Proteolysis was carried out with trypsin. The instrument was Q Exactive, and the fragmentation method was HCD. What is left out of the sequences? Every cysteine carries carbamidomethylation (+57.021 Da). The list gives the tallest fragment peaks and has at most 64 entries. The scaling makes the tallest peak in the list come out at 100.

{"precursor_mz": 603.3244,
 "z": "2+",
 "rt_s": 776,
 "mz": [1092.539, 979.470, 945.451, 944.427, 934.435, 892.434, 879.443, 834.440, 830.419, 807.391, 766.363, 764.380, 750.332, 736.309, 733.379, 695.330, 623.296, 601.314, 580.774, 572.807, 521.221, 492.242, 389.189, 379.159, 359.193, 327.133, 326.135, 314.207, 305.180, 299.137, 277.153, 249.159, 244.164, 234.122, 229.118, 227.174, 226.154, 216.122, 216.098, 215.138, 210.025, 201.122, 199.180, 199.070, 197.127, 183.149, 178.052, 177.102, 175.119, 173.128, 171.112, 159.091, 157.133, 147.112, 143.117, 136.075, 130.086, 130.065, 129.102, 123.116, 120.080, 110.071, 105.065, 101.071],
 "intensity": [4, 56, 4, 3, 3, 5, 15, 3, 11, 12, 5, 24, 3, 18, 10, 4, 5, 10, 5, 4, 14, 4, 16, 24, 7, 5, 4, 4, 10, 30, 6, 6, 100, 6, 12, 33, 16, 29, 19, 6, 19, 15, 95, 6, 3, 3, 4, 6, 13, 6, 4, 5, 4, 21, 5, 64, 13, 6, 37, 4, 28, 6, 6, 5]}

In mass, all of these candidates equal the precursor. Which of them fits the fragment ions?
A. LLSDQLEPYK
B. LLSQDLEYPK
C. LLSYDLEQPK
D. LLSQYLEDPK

The answer is D. Number of matched b and y ions: 6 for A, 8 for B, 8 for C and 10 for D.

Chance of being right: 0.99
Explained peaks: 244.164 y2 | 199.180 a2 | 136.075 imm(Y) | 979.470 y8 | 129.102 y1-H2O | 227.174 b2 | 379.159 int(SQY) | 764.380 y6 | 147.112 y1 | 216.098 int(SQ) | 226.154 y2-H2O | 201.122 int(LS) | 521.221 int(YLED) | 130.086 y1-NH3 | 830.419 b7-NH3 | 601.314 y5 | 359.193 y3 | 173.128 int(LS-CO) | 277.153 int(YL) | 249.159 int(YL-CO) | 892.434 y7 | 101.071 imm(Q) | 492.242 int(LSQY) | 945.451 b8-NH3 | 314.207 b3 | 1092.539 y9